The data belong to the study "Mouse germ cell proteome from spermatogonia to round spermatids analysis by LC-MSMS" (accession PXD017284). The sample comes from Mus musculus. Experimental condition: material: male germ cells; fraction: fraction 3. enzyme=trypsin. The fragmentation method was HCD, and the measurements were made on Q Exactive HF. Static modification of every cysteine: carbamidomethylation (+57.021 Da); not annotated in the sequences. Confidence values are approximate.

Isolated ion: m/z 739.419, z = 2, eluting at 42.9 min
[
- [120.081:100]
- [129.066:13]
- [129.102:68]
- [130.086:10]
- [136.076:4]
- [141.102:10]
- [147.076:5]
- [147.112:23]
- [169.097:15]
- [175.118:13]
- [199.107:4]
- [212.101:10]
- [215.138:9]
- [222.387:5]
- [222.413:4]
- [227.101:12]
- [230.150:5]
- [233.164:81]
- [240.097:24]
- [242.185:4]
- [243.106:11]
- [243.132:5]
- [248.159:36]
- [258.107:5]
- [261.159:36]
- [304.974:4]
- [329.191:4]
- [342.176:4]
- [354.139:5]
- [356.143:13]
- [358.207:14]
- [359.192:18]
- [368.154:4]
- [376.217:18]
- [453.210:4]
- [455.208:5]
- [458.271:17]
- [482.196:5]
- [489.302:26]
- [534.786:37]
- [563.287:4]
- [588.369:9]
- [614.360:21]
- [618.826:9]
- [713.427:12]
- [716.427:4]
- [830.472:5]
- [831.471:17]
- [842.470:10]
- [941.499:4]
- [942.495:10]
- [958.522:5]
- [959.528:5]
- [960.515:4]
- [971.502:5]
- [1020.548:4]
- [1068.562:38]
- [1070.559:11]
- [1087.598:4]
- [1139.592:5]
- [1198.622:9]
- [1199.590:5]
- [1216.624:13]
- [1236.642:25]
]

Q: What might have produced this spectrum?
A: KLPAPEEVGVPVSR (99%)

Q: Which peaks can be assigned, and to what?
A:
- y(1), 175.118
- b(2), 242.185
- int. PEE, 356.143
- int. PEEV, 455.208
- y(4), 458.271
- y(10) 2+, 534.786
- y(6), 614.360
- y(12) 2+, 618.826
- y(7), 713.427
- y(8), 842.470
- y(9), 971.502
- y(10), 1068.562
- y(11), 1139.592
- y(12), 1236.642
Probably co-isolated: FLEQQNQVLQTK/2 at m/z 738.39, with y(1) 147.112, y(2) 248.159, b(2) 261.159, y(3) 376.217, y(4) 489.302, y(5) 588.369, y(6) 716.427, y(7) 830.472, y(8) 958.522